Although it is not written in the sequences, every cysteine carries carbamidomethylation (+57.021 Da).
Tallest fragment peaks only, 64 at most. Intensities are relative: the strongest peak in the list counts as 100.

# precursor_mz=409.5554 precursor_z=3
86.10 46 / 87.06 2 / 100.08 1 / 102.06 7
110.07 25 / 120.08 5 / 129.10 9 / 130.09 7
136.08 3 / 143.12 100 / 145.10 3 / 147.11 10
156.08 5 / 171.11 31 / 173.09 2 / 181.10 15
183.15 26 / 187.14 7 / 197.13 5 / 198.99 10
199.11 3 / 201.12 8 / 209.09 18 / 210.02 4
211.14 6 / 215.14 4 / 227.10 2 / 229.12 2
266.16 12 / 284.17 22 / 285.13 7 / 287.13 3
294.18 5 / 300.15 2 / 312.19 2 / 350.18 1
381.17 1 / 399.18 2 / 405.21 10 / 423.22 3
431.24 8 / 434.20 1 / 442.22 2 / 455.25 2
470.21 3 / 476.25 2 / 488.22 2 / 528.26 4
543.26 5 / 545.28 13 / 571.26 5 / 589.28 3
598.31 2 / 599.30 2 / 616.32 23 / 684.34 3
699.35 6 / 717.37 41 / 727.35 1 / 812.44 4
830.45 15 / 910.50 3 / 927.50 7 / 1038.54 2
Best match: AVEPLTANFHK
Posterior probability: 99%
Other candidates: -
Monoisotopic mass: 1225.6455 Da; Bond coverage: 9 of 10; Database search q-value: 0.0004; Source protein: Gamma-glutamyl hydrolase (GGH, Q92820); Residues: 186-196; Stretches of unproven order: A1-V2
Matched peaks: Imm-L/I at 86.10 | Imm-N at 87.06 | Imm-E at 102.06 | Imm-H at 110.07 | Imm-F at 120.08 | y1-H2O at 129.10 | y1-NH3 at 130.09 | a2 at 143.12 | int(TA-CO) at 145.10 | y1 at 147.11 | b2 at 171.11 | int(TA) at 173.09 | int(PL-CO) at 183.15 | int(LT-CO) at 187.14 | int(LT-H2O) at 197.13 | int(EP-CO) at 199.11 | int(VE-CO) at 201.12 | int(EP-H2O) at 209.09 | int(PL) at 211.14 | int(LT) at 215.14 | int(EP) at 227.10 | int(VE) at 229.12 | y2-H2O at 266.16 | y2 at 284.17 | int(FH) at 285.13 | int(TAN) at 287.13 | int(PLT-H2O) at 294.18 | b3 at 300.15 | int(PLT) at 312.19 | y6-H2O^2+ at 350.18 | int(NFH) at 399.18 | y3 at 431.24 | int(TANF) at 434.20 | y8-H2O^2+ at 455.25 | int(ANFH) at 470.21 | y4-NH3 at 528.26 | y4 at 545.28 | y5 at 616.32 | y6-H2O at 699.35 | y6 at 717.37 | y7-H2O at 812.44 | y7 at 830.45 | y8 at 927.50 | y9-H2O at 1038.54

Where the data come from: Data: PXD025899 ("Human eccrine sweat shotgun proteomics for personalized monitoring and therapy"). The sample was sourced from Homo sapiens. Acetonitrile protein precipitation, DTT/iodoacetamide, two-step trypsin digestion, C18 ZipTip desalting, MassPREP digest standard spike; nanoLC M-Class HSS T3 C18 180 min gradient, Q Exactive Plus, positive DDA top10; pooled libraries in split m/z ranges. Digestion: trypsin. Instrument: Q Exactive Plus. Charge deconvolution was applied to those fragments whose charge was readable.